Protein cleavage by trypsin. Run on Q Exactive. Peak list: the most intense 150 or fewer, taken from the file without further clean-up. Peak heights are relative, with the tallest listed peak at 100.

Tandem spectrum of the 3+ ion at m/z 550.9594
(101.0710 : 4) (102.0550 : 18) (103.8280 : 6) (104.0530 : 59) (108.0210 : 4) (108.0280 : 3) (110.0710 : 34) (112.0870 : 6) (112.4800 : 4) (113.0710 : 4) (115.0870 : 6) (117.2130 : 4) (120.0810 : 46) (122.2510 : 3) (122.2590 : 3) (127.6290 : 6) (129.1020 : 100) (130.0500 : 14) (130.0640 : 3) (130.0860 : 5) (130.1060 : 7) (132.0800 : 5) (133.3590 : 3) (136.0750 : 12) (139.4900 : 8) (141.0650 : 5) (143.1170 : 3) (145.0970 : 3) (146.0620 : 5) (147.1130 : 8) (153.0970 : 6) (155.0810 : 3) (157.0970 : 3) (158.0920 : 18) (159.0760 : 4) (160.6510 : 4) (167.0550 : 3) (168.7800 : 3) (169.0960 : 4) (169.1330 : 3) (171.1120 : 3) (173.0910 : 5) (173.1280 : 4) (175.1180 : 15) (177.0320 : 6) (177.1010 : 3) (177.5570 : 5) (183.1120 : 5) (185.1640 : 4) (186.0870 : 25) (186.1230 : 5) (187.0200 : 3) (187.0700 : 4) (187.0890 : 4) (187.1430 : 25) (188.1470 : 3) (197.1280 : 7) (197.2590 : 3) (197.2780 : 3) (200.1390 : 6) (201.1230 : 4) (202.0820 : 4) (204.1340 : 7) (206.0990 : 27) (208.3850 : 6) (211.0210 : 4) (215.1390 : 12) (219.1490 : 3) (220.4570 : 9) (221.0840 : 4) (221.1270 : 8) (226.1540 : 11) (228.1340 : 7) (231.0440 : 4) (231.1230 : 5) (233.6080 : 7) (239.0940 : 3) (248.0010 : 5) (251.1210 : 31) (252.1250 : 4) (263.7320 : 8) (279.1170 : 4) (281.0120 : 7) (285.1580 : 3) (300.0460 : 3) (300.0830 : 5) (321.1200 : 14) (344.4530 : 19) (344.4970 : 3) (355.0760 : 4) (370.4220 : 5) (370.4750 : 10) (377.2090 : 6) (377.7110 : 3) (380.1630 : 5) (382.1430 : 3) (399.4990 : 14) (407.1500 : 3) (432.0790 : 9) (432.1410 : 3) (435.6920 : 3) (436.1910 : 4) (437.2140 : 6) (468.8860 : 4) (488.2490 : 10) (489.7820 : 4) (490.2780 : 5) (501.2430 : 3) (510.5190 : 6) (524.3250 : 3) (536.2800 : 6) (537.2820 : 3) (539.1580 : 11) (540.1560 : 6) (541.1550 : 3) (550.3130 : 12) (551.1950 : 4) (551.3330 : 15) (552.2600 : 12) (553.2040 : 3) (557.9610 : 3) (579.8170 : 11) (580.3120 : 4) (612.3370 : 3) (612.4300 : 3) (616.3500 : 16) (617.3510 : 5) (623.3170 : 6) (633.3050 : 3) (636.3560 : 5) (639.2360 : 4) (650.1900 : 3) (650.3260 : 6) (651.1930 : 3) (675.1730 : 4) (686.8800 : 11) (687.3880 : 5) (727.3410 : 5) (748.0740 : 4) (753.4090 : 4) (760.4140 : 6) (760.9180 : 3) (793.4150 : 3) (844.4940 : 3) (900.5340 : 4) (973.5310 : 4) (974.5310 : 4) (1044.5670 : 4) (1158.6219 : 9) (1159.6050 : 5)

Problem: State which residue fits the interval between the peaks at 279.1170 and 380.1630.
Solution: Observed difference: 101.0460. Matching residue: threonine (T). Residue mass: 101.0477.

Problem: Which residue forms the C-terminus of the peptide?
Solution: Lysine (K).

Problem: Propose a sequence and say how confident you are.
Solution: MFTINAEVRKEQGK (confidence 0.99)

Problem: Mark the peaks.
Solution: immonium Q = 101.0710, immonium E = 102.0550, immonium M = 104.0530, immonium R-NH3 = 112.0870, immonium F = 120.0810, y1-H2O = 129.1020, y1-NH3 = 130.0860, y1 = 147.1130, y2-H2O = 186.1230, y2 = 204.1340, y4++ = 231.1230, a2 = 251.1210, a2 iso1 = 252.1250, b2 = 279.1170, b3 = 380.1630, y10++ = 579.8170, y11++ = 636.3560, y12++ = 686.8800, y12++ iso1 = 687.3880, y13++ = 760.4140, y13++ iso1 = 760.9180, y7 = 844.4940, y8 = 973.5310, y8 iso1 = 974.5310, y9 = 1044.5670, y10 = 1158.6219

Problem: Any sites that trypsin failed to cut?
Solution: The peptide has 2, after R9 and K10.

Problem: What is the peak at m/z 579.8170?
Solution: At m/z 579.8170 the ion is y10++, which denotes the last 10 residues (NAEVRKEQGK), charge 2+.

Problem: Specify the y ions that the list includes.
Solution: y1, y2, y4, y7, y8, y9, y10, y11, y12 and y13.

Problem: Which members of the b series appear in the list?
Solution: b2 and b3.